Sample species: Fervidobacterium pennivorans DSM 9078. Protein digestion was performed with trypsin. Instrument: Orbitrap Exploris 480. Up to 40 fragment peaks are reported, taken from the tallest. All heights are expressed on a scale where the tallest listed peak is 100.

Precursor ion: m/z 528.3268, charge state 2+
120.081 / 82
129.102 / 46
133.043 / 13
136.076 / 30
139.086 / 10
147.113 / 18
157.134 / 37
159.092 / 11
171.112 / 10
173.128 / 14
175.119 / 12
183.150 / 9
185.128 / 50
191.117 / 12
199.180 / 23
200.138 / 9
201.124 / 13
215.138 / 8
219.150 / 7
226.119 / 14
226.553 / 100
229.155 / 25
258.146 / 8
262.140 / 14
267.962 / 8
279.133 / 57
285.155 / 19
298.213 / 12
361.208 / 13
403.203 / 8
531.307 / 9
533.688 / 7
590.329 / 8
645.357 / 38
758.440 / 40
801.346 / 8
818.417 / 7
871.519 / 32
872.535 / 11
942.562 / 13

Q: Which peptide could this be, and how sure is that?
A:
  LAIINGLVDK [very strong]

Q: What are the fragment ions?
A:
147.113,y1
262.140,y2
361.208,y3
645.357,y6
758.440,y7
871.519,y8
942.562,y9
185.128,b2
298.213,b3
129.102,y1-H2O
157.134,a2
285.155,internal-ING

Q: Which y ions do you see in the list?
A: y1, y2, y3, y6, y7, y8 and y9.

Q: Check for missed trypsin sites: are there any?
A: None present.